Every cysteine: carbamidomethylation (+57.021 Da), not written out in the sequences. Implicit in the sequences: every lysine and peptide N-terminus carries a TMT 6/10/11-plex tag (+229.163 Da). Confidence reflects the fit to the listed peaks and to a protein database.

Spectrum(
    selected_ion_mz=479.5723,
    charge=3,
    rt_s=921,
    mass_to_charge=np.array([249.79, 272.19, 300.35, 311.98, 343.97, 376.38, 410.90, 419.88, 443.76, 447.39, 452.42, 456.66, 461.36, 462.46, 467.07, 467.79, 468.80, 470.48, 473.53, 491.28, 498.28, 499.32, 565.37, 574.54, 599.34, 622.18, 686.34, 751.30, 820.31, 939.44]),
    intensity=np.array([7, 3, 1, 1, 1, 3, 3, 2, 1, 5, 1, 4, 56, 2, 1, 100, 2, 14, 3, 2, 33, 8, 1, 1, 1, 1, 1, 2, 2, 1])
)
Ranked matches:
1. NFMESTPEPR (confident)
PTMs: only the fixed ones; Error: -1.2 ppm; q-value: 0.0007; Organism: Homo sapiens; Precursor neutral mass: 1435.695 Da; Order not shown by the fragments: N1-E4, P7-E8, P9-R10
Assignments: 249.79 = y4²⁺; 272.19 = y2; 376.38 = b4²⁺; 410.90 = b5-H2O²⁺; 461.36 = b6-H2O²⁺; 470.48 = b6²⁺; 498.28 = y4; 499.32 = y4 M+1; 599.34 = y5; 686.34 = y6; 939.44 = b6

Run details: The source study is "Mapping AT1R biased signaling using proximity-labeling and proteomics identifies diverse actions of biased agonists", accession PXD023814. The analysed material came from Homo sapiens. The sample: material: cells (streptavidin-enriched proximity-labeled proteins); genotype: doxycycline-inducible AT1R-APEX overexpression; extract: biotin-streptavidin enrichment; method: TMT multiplexed labeling, Orbitrap. The protein sample was treated with trypsin for digestion. MS/MS fragmentation: CID. Fragment masses are of low resolution, good to about 0.5 m/z.